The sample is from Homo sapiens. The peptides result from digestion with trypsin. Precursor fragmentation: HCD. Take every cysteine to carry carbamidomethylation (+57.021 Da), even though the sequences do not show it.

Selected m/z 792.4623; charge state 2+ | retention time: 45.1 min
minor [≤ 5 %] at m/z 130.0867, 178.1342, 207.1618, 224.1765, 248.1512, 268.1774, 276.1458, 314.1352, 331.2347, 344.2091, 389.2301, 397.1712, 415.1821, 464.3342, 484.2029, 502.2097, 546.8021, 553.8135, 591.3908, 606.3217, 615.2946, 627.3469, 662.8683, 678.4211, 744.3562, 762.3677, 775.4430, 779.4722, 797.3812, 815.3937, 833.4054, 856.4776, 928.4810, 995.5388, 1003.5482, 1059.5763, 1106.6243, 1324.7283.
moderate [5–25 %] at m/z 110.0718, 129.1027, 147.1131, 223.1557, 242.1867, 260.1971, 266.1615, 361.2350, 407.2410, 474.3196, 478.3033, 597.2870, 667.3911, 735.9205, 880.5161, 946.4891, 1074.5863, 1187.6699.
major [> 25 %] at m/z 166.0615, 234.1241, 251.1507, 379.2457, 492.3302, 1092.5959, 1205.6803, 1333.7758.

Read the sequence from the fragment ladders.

Precursor m/z 792.4623, charge 2+, neutral mass 1582.910 Da.

The y-ion series, read from the C-terminus, with a start of 19.018 (water plus a proton):
y1 147.1131: +128.0953 = K
y2 260.1971: +113.0840 = L/I
y3 331.2347: +71.0376 = A
y4 478.3033: +147.0686 = F
y5 591.3908: +113.0875 = L/I
y6 678.4211: +87.0303 = S
y7 779.4722: +101.0511 = T
y8 880.5161: +101.0439 = T
y9 995.5388: +115.0227 = D
y10 1092.5959: +97.0571 = P
y11 1205.6803: +113.0844 = L/I
y12 1333.7758: +128.0955 = K
The gap from the last y ion to the whole peptide (MH+) is 250.14, which corresponds to possibly H + L/I (order not shown)

b series from the N-terminal end, starting value H+ (1.007):
b2 251.1507: +250.1434 = possibly H + L/I (order not shown)
b3 379.2457: +128.0950 = K
b4 492.3302: +113.0845 = L/I
b(n) 1106.6243: +614.2941 = a stretch of undetermined residues
b(n) 1324.7283: +218.1040 = possibly A + F (order not shown)
Mass difference, last b ion to MH+ minus H2O: 241.18 = possibly K + L/I (order not shown)

That gives <250.1434>KLPDTTSLFALK; these steps do not settle the rest. Each L may be isoleucine.

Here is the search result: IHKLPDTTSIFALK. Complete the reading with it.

IH weighs 250.143, for the gap of 250.1434.
Calculated mass 1582.908 Da; observed 1582.910 Da.

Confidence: firm
Interpreted peaks:
* 110.0718 = H immonium
* 129.1027 = y(1)-H2O
* 130.0867 = y(1)-NH3
* 147.1131 = y(1)
* 223.1557 = a(2)
* 242.1867 = y(2)-H2O
* 251.1507 = b(2)
* 260.1971 = y(2)
* 266.1615 = int. HK
* 314.1352 = int. PDT
* 331.2347 = y(3)
* 361.2350 = b(3)-H2O
* 379.2457 = b(3)
* 415.1821 = int. PDTT
* 464.3342 = a(4)
* 474.3196 = b(4)-H2O
* 478.3033 = y(4)
* 492.3302 = b(4)
* 546.8021 = y(10)^2
* 553.8135 = b(10)^2
* 591.3908 = y(5)
* 627.3469 = b(11)^2
* 662.8683 = b(12)^2
* 667.3911 = y(12)^2
* 678.4211 = y(6)
* 735.9205 = y(13)^2
* 779.4722 = y(7)
* 880.5161 = y(8)
* 995.5388 = y(9)
* 1074.5863 = y(10)-H2O
* 1092.5959 = y(10)
* 1106.6243 = b(10)
* 1187.6699 = y(11)-H2O
* 1205.6803 = y(11)
* 1324.7283 = b(12)
* 1333.7758 = y(12)